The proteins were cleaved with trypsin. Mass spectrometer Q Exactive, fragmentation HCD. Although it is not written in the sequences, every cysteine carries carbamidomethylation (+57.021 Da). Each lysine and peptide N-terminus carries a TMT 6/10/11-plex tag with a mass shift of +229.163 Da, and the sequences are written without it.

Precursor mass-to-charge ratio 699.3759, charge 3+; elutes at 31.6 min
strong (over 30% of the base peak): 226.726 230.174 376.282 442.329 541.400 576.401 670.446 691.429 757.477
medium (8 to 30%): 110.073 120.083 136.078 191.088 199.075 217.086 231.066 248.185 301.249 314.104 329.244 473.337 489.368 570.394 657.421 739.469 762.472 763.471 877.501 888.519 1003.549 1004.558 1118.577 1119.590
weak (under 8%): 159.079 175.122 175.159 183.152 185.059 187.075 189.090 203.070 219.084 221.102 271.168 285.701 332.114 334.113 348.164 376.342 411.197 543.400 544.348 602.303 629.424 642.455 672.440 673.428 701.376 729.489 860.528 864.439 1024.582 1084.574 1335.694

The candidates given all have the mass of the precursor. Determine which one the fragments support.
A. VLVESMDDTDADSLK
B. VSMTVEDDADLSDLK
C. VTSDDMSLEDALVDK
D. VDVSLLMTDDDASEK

Select A (VLVESMDDTDADSLK).

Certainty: 0.99
Peaks accounted for: 376.28 y1, 230.17 intact tag, 576.40 y3, 670.45 b4, 757.48 b5, 541.40 b3, 691.43 y4, 442.33 b2, 489.37 y2, 329.24 b1, 739.47 b5-H2O, 199.08 internal ES-H2O, 314.10 internal DDT-H2O, 877.50 y6, 888.52 b6, 762.47 y5, 301.25 a1, 217.09 internal ES, 1003.55 b7, 191.09 internal SM-CO, 231.07 internal DD, 1118.58 b8, 673.43 y4-H2O, 187.08 internal DA, 189.09 internal ES-CO, 332.11 internal DDT, 642.46 a4, 219.08 internal SM, 185.06 internal DS-H2O, 203.07 internal DS, 729.49 a5, 860.53 a6, 334.11 internal SMD, 159.08 internal DA-CO